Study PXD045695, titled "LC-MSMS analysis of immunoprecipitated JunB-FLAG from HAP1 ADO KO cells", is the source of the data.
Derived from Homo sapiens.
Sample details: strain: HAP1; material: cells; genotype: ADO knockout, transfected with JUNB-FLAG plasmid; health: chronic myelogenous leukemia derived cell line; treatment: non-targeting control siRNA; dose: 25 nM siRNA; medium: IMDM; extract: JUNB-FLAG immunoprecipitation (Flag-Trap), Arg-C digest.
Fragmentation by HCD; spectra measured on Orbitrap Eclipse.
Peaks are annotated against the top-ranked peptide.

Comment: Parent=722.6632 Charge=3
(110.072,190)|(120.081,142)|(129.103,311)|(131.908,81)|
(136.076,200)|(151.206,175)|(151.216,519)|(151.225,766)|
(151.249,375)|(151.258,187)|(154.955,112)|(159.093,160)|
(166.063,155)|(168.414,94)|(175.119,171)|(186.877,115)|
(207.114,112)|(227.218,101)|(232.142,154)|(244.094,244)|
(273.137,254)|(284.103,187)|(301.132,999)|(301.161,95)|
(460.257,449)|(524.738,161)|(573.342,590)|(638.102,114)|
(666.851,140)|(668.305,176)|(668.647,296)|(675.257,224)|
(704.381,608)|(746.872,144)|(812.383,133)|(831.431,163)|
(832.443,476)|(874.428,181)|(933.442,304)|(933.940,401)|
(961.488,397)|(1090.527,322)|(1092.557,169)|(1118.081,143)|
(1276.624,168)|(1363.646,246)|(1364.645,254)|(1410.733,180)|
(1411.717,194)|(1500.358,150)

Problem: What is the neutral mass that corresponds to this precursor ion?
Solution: (m/z − 1.00728) × 3 = 2164.968 Da.

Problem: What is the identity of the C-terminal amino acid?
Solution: R = arginine.

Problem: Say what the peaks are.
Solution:
  175.119 y1 +R
  232.142 y2 +G
  460.257 y4 +EV
  573.342 y5 +I
  704.381 y6 +M
  832.443 y7 +Q
  961.488 y8 +E
  1090.527 y9 +E
  1276.624 y10 +W
  1363.646 y11 +S
  933.442 y15^2
  301.132 b2 +YH
  675.257 b5 +NEM
  273.137 a2
  244.094 internal NE
  110.072 imm(H)
  136.076 imm(Y)
  159.093 imm(W)
  933.940 y15^2 13C
  1364.645 y11 13C

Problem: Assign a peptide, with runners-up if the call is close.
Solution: YHNEMKSWEEQMIEVGR
Match probability: 0.99